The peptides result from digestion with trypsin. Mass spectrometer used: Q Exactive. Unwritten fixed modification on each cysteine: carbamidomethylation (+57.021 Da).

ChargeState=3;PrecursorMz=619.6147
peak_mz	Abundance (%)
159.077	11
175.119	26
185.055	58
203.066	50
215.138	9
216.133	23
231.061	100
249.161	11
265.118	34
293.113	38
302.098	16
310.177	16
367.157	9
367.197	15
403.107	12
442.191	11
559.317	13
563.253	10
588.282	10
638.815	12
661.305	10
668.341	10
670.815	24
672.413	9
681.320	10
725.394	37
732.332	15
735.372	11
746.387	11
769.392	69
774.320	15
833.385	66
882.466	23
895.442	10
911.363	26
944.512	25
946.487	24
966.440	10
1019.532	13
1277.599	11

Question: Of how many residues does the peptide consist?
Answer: It has 16 residues.

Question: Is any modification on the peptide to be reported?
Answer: Yes, it is modified: oxidation on M13.

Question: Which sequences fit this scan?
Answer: DDASKPCHLTAFM[Oxidation]GYK
Match confidence: 0.99

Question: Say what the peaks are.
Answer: [(159.077, "internal-AS"), (203.066, "a2"), (215.138, "internal-LT"), (216.133, "internal-SK"), (231.061, "b2"), (302.098, "b3"), (310.177, "y2"), (367.197, "y3"), (563.253, "b10 2+"), (638.815, "y11-CH4SO 2+"), (661.305, "y5"), (668.341, "y6-CH4SO"), (670.815, "y11 2+"), (732.332, "y6"), (769.392, "y7-CH4SO"), (774.320, "b7"), (833.385, "y7"), (882.466, "y8-CH4SO"), (911.363, "b8"), (946.487, "y8"), (1019.532, "y9-CH4SO")]

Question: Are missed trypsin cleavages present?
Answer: No site was missed.